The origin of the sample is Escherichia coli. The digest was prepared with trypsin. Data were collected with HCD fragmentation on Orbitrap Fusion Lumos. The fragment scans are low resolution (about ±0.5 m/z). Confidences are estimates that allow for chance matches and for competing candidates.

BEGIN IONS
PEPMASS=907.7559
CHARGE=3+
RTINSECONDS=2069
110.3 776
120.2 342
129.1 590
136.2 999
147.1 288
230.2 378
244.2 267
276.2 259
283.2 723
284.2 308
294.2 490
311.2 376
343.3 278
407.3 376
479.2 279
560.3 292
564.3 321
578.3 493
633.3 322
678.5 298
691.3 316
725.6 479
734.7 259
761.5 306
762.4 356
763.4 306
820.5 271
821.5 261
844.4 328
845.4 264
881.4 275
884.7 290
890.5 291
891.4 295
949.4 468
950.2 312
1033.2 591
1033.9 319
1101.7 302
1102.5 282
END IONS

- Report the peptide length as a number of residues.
  Peptide length = 22 residues.

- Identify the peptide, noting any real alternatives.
  YFADHETGRYDFHQEPAHILM[Oxidation]K
ID confidence: confident, 99%

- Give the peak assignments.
  147.1 is y1; 294.2 is y2; 407.3 is y3; 311.2 is b2; 678.5 is b11(2+); 820.5 is b13(2+); 884.7 is b14(2+); 949.4 is b15(2+); 633.3 is b15(3+); 1033.2 is b17(2+); 1101.7 is b18(2+); 734.7 is b18(3+); 129.1 is y1-H2O; 276.2 is y2-H2O; 479.2 is b4-H2O; 283.2 is a2; 110.3 is imm. H; 120.2 is imm. F; 136.2 is imm. Y

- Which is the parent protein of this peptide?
  Phosphoribosylformylglycinamidine synthase (purL, Q8XA46), residues 271 to 292.

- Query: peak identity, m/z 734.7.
  Peak at m/z 734.7, assigned b18(3+): the first 18 residues (YFADHETGRYDFHQEPAH), charge 3+.

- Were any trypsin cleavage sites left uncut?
  Missed cleavage count: 1; located after R9.

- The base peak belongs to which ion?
  Ion imm. Y is the peak at m/z 136.2: the immonium ion of tyrosine.